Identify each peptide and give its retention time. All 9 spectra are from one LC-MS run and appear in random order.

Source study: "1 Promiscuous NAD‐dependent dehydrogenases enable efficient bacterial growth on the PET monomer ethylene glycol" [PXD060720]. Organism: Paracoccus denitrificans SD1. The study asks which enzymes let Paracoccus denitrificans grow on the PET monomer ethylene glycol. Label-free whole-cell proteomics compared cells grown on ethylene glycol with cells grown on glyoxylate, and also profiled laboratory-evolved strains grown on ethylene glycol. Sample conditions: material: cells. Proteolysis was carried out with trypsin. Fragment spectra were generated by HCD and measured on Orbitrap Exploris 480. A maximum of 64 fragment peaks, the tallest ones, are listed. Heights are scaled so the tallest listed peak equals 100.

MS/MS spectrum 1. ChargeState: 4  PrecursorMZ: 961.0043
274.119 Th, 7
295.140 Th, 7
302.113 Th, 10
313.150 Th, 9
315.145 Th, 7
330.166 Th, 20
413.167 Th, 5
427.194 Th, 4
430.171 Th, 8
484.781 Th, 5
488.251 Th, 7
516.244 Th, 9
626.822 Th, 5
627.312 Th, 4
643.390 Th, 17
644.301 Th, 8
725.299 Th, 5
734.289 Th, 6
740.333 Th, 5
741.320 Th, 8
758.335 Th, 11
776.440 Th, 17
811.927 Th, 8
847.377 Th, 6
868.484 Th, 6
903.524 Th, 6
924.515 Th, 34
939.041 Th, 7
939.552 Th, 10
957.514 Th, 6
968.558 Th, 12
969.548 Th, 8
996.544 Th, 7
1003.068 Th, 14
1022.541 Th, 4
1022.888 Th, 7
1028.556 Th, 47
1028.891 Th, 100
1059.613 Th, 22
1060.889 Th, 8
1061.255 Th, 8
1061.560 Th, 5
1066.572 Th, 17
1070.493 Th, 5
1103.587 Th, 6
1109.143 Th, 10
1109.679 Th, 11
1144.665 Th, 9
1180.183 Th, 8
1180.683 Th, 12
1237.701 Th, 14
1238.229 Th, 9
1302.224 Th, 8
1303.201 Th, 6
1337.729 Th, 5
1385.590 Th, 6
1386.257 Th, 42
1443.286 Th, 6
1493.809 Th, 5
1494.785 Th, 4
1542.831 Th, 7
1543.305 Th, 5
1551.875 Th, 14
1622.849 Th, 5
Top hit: TIDWQNPTNPAEDAAVLQAALRPTGNKPLDGIVAQR, 0.99
Identified fragments: 274.119: internal DW-CO | 295.140: internal NPT-H2O | 302.113: internal DW | 313.150: internal NPT | 315.145: internal WQ | 330.166: b3 | 413.167: internal PAED | 427.194: internal NPTN | 430.171: internal DWQ | 484.781: y9 2+ | 488.251: a4 | 516.244: b4 | 643.390: y6 | 644.301: b5 | 740.333: b6-H2O | 741.320: b6-NH3 | 758.335: b6 | 868.484: y25 3+ | 903.524: y17 2+ | 924.515: y27 3+ | 939.041: y18 2+ | 968.558: y9 | 1003.068: y19 2+ | 1028.556: y30 3+ | 1028.891: y30 3+ isotope | 1059.613: y20 2+ | 1066.572: y31 3+ | 1070.493: b9 | 1109.143: y21 2+ | 1144.665: y22 2+ | 1180.183: y23 2+ | 1180.683: y23 2+ isotope | 1237.701: y24 2+ | 1302.224: y25 2+ | 1337.729: y26 2+ | 1386.257: y27 2+ | 1443.286: y28 2+ | 1493.809: y29 2+
RT (min): 96.2

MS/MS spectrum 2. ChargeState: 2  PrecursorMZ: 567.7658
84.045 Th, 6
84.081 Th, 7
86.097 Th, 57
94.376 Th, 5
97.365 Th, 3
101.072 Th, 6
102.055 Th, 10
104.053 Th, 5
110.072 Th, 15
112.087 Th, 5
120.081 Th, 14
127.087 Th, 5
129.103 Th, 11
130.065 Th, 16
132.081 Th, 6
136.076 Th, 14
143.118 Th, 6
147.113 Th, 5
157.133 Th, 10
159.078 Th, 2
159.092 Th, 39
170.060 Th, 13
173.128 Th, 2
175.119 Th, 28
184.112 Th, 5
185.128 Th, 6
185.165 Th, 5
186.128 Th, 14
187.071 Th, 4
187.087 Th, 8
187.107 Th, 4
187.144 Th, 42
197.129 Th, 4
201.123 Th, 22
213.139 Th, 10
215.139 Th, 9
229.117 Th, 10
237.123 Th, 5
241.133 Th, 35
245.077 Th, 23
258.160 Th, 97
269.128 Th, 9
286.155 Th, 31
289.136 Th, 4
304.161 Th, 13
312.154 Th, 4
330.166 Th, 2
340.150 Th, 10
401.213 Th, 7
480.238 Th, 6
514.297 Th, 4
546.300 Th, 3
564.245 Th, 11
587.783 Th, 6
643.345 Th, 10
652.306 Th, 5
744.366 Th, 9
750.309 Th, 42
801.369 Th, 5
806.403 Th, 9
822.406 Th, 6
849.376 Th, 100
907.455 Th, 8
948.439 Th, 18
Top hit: WVVGEMEER, 0.99
Identified fragments: 84.045: imm E-H2O | 102.055: imm E | 104.053: imm M | 112.087: imm R-NH3 | 159.078: internal GE-CO | 159.092: imm W | 175.119: y1 | 187.071: internal GE | 258.160: a2 | 286.155: b2 | 304.161: y2 | 564.245: y4 | 750.309: y6 | 849.376: y7 | 948.439: y8
RT (min): 44.6

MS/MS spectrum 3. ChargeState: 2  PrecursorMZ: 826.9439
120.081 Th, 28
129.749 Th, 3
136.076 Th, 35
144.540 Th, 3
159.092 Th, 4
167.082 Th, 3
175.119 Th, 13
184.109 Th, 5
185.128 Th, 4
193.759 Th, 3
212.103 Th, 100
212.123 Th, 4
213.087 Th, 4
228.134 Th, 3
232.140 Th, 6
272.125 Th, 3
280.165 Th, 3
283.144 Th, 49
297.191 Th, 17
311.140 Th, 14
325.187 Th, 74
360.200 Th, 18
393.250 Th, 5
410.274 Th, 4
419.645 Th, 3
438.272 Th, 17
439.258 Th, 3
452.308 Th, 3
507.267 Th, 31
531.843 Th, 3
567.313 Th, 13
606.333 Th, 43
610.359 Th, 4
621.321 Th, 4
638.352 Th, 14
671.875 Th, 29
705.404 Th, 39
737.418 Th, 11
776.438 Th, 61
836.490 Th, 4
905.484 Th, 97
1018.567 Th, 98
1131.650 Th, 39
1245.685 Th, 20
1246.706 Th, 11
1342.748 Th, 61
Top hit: FYPNILEAVVFGAGR, 0.99
Identified fragments: 120.081: imm F | 136.076: imm Y | 175.119: y1 | 184.109: internal PN-CO | 212.103: internal PN | 228.134: internal NI | 232.140: y2 | 283.144: a2 | 311.140: b2 | 325.187: internal PNI | 360.200: y4 | 438.272: internal PNIL | 507.267: y5 | 567.313: internal PNILE | 606.333: y6 | 638.352: internal PNILEA | 671.875: y13 2+ | 705.404: y7 | 776.438: y8 | 905.484: y9 | 1018.567: y10 | 1131.650: y11 | 1245.685: y12 | 1342.748: y13
RT (min): 111.7

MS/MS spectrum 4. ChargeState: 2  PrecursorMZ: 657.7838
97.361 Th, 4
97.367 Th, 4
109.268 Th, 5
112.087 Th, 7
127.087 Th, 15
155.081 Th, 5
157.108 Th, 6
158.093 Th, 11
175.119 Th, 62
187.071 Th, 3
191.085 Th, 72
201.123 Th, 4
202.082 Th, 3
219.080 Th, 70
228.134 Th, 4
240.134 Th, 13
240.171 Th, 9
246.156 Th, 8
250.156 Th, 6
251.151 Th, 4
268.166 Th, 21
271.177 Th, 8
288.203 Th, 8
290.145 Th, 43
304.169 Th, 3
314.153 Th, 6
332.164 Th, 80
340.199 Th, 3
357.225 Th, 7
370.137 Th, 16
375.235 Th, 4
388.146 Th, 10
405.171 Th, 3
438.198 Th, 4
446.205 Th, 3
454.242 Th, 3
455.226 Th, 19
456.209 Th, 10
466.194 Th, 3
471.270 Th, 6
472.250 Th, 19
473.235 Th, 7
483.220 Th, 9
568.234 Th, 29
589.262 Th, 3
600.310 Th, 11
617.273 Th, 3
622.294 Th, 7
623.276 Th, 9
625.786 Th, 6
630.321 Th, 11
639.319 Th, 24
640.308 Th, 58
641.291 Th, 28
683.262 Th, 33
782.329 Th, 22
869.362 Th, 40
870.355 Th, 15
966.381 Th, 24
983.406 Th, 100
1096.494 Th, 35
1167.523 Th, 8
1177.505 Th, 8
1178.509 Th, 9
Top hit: M[Oxidation]AINSVDYDDR, 0.99
Identified fragments: 112.087: imm R-NH3 | 155.081: b2-CH4SO | 157.108: y1-H2O | 158.093: y1-NH3 | 175.119: y1 | 191.085: a2 | 202.082: internal NS | 219.080: b2 | 228.134: internal IN | 268.166: b3-CH4SO | 290.145: y2 | 304.169: a3 | 314.153: b3-H2O | 332.164: b3 | 388.146: y3-NH3 | 405.171: y3 | 446.205: b4 | 568.234: y4 | 625.786: precursor-CH4SO 2+ | 683.262: y5 | 782.329: y6 | 869.362: y7 | 966.381: y8-NH3 | 983.406: y8 | 1096.494: y9 | 1167.523: y10
RT (min): 23.9

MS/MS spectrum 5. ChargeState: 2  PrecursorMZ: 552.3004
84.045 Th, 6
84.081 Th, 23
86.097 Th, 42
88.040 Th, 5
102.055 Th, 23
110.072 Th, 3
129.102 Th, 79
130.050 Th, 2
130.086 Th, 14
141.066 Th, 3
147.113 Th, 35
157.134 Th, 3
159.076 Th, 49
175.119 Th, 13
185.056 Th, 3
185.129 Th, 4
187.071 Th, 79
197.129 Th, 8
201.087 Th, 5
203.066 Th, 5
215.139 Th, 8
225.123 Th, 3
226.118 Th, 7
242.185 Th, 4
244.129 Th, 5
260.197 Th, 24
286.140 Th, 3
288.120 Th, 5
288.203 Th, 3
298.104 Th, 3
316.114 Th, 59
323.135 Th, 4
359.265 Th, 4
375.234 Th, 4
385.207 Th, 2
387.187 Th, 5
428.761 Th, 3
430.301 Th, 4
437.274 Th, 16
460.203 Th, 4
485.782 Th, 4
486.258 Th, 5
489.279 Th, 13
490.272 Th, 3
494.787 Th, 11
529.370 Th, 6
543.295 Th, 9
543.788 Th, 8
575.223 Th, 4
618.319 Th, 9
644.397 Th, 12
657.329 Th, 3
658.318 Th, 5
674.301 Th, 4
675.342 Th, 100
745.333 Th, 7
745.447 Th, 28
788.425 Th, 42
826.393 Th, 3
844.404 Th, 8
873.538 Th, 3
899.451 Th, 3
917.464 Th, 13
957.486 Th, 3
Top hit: DDKTDVAVLK, 0.99
Identified fragments: 84.081: imm K-NH3 | 86.097: imm L/I | 88.040: a1 | 129.102: y1-H2O | 130.086: y1-NH3 | 147.113: y1 | 203.066: a2 | 242.185: y2-H2O | 260.197: y2 | 286.140: internal DVA | 288.120: b5 2+ | 359.265: y3 | 385.207: internal DVAV | 387.187: internal TDVA | 428.761: y8-NH3 2+ | 430.301: y4 | 437.274: y8 2+ | 460.203: b4 | 485.782: y9-H2O 2+ | 494.787: y9 2+ | 529.370: y5 | 543.295: precursor-H2O 2+ | 543.788: precursor-NH3 2+ | 644.397: y6 | 674.301: b6 | 745.333: b7 | 745.447: y7 | 826.393: b8-H2O | 844.404: b8 | 873.538: y8 | 957.486: b9
Likely co-fragmented peptide: DAEIGENSIR (2+), giving 175.119: y1 | 187.071: b2 | 288.203: y2 | 316.114: b3 | 375.234: y3 | 489.279: y4 | 618.319: y5 | 675.342: y6 | 788.425: y7 | 917.464: y8
RT (min): 24.6

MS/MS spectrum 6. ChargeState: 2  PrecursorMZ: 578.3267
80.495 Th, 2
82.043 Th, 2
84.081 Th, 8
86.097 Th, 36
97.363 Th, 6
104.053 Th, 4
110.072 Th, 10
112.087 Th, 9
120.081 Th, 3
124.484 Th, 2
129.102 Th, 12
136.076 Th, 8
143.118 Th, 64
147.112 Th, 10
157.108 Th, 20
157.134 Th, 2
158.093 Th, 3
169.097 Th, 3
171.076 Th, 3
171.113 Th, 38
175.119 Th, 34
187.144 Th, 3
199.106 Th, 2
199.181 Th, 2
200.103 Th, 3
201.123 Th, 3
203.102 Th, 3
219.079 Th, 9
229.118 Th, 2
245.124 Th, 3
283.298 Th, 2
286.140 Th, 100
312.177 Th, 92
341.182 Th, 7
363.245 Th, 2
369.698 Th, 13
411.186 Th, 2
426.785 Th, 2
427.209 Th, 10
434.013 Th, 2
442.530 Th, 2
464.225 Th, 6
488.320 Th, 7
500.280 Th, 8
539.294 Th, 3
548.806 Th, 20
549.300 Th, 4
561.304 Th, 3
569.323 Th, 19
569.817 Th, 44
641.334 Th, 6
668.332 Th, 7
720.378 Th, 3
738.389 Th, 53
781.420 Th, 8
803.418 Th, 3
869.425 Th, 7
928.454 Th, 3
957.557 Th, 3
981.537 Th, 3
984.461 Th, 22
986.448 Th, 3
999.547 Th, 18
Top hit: RPVGEELLSR, 0.99
Identified fragments: 86.097: imm L/I | 112.087: imm R-NH3 | 157.108: y1-H2O | 158.093: y1-NH3 | 175.119: y1 | 245.124: y2-NH3 | 488.320: y4 | 500.280: y9 2+ | 539.294: b5 | 569.323: precursor-H2O 2+ | 569.817: precursor-NH3 2+ | 668.332: b6 | 781.420: b7 | 981.537: b9 | 999.547: y9
Likely co-fragmented peptide: AVDMPTIDHR (2+), giving 171.113: b2 | 286.140: b3 | 312.177: y2 | 641.334: y5 | 738.389: y6 | 869.425: y7 | 984.461: y8
RT (min): 31.9

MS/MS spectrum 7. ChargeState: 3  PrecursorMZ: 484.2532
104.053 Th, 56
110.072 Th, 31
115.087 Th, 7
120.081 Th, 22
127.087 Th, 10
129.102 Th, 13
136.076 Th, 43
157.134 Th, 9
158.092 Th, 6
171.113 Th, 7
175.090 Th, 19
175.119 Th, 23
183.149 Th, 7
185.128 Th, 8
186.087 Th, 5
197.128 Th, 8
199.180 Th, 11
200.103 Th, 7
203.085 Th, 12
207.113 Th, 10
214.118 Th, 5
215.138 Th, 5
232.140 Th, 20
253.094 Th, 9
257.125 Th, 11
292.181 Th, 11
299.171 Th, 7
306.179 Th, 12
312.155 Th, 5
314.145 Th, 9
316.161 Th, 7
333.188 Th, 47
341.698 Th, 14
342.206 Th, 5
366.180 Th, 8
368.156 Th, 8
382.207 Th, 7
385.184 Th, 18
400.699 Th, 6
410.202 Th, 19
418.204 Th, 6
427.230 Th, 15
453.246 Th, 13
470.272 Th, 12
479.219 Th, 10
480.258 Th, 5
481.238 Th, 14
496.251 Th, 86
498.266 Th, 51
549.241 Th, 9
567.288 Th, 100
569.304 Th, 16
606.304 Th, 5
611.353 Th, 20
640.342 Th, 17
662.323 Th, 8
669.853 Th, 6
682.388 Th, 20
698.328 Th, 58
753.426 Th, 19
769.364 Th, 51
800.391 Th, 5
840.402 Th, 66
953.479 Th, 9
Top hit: IGGAQAIAAMAYGTR, 0.99
Identified fragments: 104.053: imm M | 136.076: imm Y | 157.134: internal AI-CO | 158.092: y1-NH3 | 171.113: b2 | 175.090: internal AM-CO | 175.119: y1 | 185.128: internal AI | 186.087: internal GGA | 200.103: internal AQ | 203.085: internal AM | 257.125: internal GAQ | 299.171: b4 | 314.145: internal GGAQ | 316.161: y3-NH3 | 333.188: y3 | 385.184: y7 2+ | 410.202: b5-NH3 | 427.230: b5 | 470.272: a6 | 480.258: b6-H2O | 481.238: b6-NH3 | 496.251: y4 | 498.266: b6 | 567.288: y5 | 611.353: b7 | 682.388: b8 | 698.328: y6 | 753.426: b9 | 769.364: y7 | 840.402: y8 | 953.479: y9
RT (min): 61.6

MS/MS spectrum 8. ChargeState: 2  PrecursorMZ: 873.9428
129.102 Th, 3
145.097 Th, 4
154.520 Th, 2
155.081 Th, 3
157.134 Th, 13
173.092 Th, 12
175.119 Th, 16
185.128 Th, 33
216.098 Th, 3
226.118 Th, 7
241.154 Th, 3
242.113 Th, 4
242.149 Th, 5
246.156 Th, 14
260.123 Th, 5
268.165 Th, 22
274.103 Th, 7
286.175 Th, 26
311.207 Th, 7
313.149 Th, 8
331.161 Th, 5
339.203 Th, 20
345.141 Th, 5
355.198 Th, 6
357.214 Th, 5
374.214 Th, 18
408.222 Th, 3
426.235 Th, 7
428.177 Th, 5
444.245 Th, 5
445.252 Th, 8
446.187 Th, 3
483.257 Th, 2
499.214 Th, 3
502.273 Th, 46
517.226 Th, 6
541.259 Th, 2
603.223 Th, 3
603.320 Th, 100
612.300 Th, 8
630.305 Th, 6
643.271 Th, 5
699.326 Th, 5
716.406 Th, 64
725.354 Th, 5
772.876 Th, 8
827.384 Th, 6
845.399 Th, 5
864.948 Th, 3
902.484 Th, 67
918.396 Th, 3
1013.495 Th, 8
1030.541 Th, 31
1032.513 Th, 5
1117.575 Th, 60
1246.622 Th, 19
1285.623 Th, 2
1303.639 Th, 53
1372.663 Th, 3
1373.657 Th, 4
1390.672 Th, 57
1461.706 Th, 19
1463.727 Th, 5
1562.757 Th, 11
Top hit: IATASGESQWITGAQAR, 0.99
Identified fragments: 145.097: internal AT-CO | 155.081: internal AT-H2O | 157.134: a2 | 173.092: internal AT | 175.119: y1 | 185.128: b2 | 216.098: internal SQ | 242.113: internal TAS-H2O | 246.156: y2 | 260.123: internal TAS | 268.165: b3-H2O | 274.103: internal SGE | 286.175: b3 | 331.161: internal ATAS | 339.203: b4-H2O | 345.141: internal ESQ | 357.214: b4 | 374.214: y3 | 426.235: b5-H2O | 444.245: b5 | 445.252: y4 | 483.257: b6-H2O | 502.273: y5 | 603.320: y6 | 612.300: b7-H2O | 630.305: b7 | 699.326: b8-H2O | 716.406: y7 | 772.876: y15-H2O 2+ | 827.384: b9-H2O | 845.399: b9 | 902.484: y8 | 1030.541: y9 | 1117.575: y10 | 1246.622: y11 | 1303.639: y12 | 1372.663: y13-H2O | 1373.657: b14 | 1390.672: y13 | 1461.706: y14 | 1562.757: y15
RT (min): 45.2

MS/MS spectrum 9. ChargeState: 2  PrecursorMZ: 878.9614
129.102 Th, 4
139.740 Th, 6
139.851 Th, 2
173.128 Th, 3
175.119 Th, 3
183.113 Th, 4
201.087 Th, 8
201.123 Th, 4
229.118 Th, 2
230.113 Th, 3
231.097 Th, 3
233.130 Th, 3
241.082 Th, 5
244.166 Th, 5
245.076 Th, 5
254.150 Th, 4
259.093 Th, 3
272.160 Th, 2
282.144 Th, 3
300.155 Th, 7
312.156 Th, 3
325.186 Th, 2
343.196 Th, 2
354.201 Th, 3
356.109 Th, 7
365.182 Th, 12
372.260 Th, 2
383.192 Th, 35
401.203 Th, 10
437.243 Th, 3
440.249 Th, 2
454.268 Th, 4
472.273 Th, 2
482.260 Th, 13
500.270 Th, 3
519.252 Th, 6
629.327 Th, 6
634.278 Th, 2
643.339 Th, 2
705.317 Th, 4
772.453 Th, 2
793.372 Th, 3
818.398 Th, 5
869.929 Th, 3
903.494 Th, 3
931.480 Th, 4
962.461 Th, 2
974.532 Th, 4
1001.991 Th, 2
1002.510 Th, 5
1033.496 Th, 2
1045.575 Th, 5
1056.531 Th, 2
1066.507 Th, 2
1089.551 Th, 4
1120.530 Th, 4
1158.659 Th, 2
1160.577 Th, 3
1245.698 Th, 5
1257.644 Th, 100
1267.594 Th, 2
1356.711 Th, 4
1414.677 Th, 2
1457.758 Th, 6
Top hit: EAVTVPASAILADASGER, 0.90
Identified fragments: 173.128: internal VT-CO | 175.119: y1 | 183.113: internal VT-H2O | 201.087: b2 | 201.123: internal VT | 230.113: internal ASA | 272.160: a3 | 282.144: b3-H2O | 300.155: b3 | 343.196: internal ASAI | 383.192: b4-H2O | 401.203: b4 | 440.249: internal PASAI | 472.273: a5 | 482.260: b5-H2O | 500.270: b5 | 519.252: y5 | 629.327: y13 2+ | 634.278: y6 | 705.317: y7 | 818.398: y8 | 931.480: y9 | 1089.551: y11 | 1257.644: y13 | 1356.711: y14 | 1457.758: y15
Likely co-fragmented peptide: EEDEEDDDGQNLSLAAMEASLKPK (3+), giving 244.166: y2 | 259.093: b2 | 372.260: y3 | 772.453: y7 | 903.494: y8 | 974.532: y9 | 1045.575: y10 | 1158.659: y11
RT (min): 71.6